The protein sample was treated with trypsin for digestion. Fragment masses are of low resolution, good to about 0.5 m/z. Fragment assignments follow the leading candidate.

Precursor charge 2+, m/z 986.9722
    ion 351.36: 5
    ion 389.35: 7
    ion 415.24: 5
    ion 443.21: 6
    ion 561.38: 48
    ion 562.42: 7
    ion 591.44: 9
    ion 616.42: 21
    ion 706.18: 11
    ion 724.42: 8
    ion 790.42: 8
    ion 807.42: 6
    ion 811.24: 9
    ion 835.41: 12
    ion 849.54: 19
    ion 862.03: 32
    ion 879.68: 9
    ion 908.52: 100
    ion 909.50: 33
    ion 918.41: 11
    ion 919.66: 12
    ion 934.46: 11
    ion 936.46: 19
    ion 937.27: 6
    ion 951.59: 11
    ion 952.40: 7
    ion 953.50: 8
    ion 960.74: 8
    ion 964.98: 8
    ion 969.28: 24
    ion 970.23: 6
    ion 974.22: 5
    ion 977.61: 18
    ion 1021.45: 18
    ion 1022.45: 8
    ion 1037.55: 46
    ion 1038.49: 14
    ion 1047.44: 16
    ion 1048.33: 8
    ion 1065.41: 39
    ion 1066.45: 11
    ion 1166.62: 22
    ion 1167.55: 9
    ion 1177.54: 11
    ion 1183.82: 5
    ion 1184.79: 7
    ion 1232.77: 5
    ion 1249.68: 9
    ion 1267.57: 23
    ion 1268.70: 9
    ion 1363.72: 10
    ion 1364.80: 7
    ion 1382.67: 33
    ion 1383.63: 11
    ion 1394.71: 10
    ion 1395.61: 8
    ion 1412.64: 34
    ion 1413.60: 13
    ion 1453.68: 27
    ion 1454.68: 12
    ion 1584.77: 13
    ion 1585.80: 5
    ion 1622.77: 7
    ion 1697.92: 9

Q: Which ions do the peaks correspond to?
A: y3 (351.36), b3 (389.35), y5 (561.38), y5 13C (562.42), b5 (591.44), y6 (724.42), b7-17 (790.42), b7 (807.42), y15(2+) (849.54), y8 (908.52), y8 13C (909.50), b8-18 (918.41), b8 (936.46), b8 13C (937.27), y9 (1037.55), y9 13C (1038.49), b9-18 (1047.44), b9-18 13C (1048.33), b9 (1065.41), b9 13C (1066.45), y10 (1166.62), y10 13C (1167.55), y11-18 or b11 (1249.68), y11 (1267.57), y11 13C (1268.70), y12 (1382.67), y12 13C (1383.63), b12-18 (1394.71), b12 (1412.64), b12 13C (1413.60), y13 (1453.68), y13 13C (1454.68), y14 (1584.77), y14 13C (1585.80), b14 (1622.77), y15 (1697.92)

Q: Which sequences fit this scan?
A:
1. FQLMADTEEPSYPIGFK: secure, 99%

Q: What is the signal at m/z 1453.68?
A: m/z 1453.68 represents y13, namely the last 13 residues (ADTEEPSYPIGFK), charge 1+.